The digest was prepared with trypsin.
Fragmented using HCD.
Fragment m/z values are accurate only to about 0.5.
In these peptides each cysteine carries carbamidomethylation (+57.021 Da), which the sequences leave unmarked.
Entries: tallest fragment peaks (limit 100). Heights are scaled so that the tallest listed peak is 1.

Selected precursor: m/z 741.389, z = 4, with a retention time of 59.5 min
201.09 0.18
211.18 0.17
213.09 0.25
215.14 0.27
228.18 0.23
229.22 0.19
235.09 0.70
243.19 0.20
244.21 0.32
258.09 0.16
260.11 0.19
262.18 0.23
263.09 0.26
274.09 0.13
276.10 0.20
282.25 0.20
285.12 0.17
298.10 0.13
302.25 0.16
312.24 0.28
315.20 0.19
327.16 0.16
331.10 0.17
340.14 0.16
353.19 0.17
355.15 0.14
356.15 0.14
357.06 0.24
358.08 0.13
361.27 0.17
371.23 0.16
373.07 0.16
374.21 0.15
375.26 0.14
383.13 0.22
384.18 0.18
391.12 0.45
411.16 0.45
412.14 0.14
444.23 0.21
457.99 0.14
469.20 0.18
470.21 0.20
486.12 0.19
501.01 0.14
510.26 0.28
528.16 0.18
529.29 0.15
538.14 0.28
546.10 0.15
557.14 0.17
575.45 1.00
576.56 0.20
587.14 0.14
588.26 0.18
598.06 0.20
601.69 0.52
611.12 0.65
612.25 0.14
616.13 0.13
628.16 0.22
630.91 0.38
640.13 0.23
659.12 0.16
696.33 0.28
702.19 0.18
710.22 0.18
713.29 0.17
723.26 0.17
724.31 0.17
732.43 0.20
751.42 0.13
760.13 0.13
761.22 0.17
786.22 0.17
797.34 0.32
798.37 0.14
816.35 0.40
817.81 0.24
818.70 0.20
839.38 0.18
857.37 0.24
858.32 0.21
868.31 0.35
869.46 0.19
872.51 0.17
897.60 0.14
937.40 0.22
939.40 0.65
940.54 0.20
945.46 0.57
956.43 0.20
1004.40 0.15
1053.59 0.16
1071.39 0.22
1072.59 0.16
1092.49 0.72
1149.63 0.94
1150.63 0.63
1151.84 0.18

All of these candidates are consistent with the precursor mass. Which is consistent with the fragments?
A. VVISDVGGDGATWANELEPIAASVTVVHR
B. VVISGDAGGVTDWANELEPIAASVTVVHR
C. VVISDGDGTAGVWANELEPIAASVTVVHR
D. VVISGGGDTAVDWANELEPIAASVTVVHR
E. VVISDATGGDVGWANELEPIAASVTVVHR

Answer D: VVISGGGDTAVDWANELEPIAASVTVVHR.

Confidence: 99%
Peak labels: 312.24 -> b3 or y2, 411.16 -> y3, 412.14 -> y3 13C, 510.26 -> y4, 575.45 -> y11++, 611.12 -> y5, 612.25 -> y5 13C, 710.22 -> y6, 786.22 -> b9 or b16++, 797.34 -> y7, 798.37 -> y7 13C, 839.38 -> b10-H2O, 857.37 -> b10, 868.31 -> y8, 869.46 -> y8 13C, 939.40 -> y9, 940.54 -> y9 13C, 956.43 -> b11, 1053.59 -> y19++ or b12-H2O, 1071.39 -> b12, 1149.63 -> y11, 1150.63 -> y11 13C